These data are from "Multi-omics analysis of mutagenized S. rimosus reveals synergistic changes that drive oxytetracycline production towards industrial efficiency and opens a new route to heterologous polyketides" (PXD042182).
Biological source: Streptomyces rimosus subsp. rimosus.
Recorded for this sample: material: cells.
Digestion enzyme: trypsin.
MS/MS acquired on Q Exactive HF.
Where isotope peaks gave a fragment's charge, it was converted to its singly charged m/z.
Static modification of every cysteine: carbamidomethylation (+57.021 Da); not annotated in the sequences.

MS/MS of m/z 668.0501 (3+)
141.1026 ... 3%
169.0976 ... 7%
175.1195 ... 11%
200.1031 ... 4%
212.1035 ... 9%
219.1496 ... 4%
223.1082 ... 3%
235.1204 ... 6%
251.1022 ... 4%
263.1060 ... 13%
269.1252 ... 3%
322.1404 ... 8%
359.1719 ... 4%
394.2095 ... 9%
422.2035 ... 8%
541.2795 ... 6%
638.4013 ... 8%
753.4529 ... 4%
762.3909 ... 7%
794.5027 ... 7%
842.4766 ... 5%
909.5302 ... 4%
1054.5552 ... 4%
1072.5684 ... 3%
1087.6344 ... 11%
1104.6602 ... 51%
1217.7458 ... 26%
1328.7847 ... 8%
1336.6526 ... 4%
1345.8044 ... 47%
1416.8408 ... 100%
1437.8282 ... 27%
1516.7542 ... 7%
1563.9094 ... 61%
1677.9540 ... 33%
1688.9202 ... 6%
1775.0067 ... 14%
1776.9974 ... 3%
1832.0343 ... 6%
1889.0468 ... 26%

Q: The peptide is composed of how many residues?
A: Residue count: 19.

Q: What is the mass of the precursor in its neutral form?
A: Result 2001.128 Da; calc: (m/z − 1.00728) × 3.

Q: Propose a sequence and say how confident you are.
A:
1) LGGPNFAQIPVNRPVAPVR	near certain, 99%

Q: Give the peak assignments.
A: {"internal AP-CO": 141.10, "internal AP": 169.10, "y1": 175.12, "internal AQ": 200.10, "internal PN": 212.10, "internal GPN": 269.13, "internal PNF": 359.17, "b5-NH3": 422.20, "y6": 638.40, "y7": 794.50, "y10-NH3": 1087.63, "y10": 1104.66, "y11": 1217.75, "y12-NH3": 1328.78, "y12": 1345.80, "y13": 1416.84, "y14": 1563.91, "y15": 1677.95, "y16": 1775.01, "y17": 1832.03, "y18": 1889.05}

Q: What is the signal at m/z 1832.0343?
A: The identity of the m/z 1832.0343 peak is y17: the last 17 residues (GPNFAQIPVNRPVAPVR), charge 1+.

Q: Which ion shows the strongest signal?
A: It is y13 at m/z 1416.8408: the last 13 residues (AQIPVNRPVAPVR), charge 1+.

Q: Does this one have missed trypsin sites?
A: Count: 0.

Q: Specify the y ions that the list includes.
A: y1, y6, y7, y10, y11, y12, y13, y14, y15, y16, y17 and y18.